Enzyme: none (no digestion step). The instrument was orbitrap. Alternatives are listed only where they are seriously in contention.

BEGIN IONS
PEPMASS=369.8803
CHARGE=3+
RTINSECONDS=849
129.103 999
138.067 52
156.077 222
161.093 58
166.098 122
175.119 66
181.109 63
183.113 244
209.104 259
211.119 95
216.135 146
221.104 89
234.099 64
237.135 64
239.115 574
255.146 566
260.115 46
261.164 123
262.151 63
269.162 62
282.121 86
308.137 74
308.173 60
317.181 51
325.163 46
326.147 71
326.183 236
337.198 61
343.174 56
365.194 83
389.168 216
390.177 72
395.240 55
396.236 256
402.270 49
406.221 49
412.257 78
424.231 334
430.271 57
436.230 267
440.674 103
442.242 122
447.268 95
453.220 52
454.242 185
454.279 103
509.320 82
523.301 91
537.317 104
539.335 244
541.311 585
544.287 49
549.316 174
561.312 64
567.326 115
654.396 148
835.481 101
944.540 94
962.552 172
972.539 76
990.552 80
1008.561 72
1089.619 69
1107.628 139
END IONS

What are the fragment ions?
a2 (211.119) | b2-H2O (221.104) | y2-H2O (237.135) | b2 (239.115) | y2 (255.146) | y5-H2O^2+ (262.151) | b3-H2O (308.137) | y3-H2O (308.173) | int. TSK (317.181) | b3 (326.147) | y3 (326.183) | int. KAH (337.198) | int. SKAH (424.231) | int. TSKI (430.271) | b4-H2O (436.230) | b4 (454.242) | y4 (454.279) | y5-H2O (523.301) | a5 (539.335) | y5 (541.311) | b5-H2O (549.316) | b5 (567.326) | y6 (654.396) | b8-H2O (835.481) | a9 (962.552) | b9-H2O (972.539) | b9 (990.552) | parent (1107.628)

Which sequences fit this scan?
HTSKISKAHV 99%

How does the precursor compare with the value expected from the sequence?
Since the calculated m/z is 369.8805, the error works out to -0.5 ppm.

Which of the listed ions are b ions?
b2, b3, b4, b5 and b9.

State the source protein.
Neurotensin/neuromedin N (NTS, P30990), residues 42 to 51.

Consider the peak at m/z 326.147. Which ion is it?
The signal at m/z 326.147 corresponds to b3, namely the first 3 residues (HTS), charge 1+.